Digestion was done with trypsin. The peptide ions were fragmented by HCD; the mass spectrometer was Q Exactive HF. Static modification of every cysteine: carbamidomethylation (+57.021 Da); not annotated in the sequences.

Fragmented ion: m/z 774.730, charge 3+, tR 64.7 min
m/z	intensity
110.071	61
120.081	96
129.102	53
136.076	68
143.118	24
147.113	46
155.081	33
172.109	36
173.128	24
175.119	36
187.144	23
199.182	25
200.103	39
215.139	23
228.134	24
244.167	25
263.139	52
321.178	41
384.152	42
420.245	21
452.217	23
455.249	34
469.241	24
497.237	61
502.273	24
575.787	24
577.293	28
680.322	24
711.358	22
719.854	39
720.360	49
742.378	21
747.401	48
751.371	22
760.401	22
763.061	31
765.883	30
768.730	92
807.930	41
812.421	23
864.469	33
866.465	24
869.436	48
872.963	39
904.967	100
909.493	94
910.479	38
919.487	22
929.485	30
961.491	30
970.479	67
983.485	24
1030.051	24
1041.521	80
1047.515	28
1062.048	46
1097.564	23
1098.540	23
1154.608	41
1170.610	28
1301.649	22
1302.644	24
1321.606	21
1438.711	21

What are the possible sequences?
QASNIASLVHM(+15.99)IAGTYTQVSSK (prob. 99%)

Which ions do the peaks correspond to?
147.113: y1 +K, 321.178: y3 +SS, 420.245: y4 +V, 812.421: y7 +YTQ, 970.479: y9 +GT, 1041.521: y10 +A, 1154.608: y11 +I, 1301.649: y12 +M(+15.99), 1438.711: y13 +H, 719.854: y13^2, 869.436: y16^2 +SLV, 904.967: y17^2 +A, 1062.048: y20^2 +SNI, 1097.564: y21^2 +A, 200.103: b2 +QA, 129.102: y1-H2O, 872.963: y17-CH4SO^2, 1030.051: y20-CH4SO^2, 384.152: b4-NH3, 497.237: b5-NH3, 866.465: b9-H2O, 502.273: b10-H2O^2, 575.787: b11-H2O^2, 172.109: a2, 768.730: precursor-H2O^3, 228.134: int NI, 110.071: immonium H, 136.076: immonium Y, 720.360: y13^2+i, 1302.644: y12+i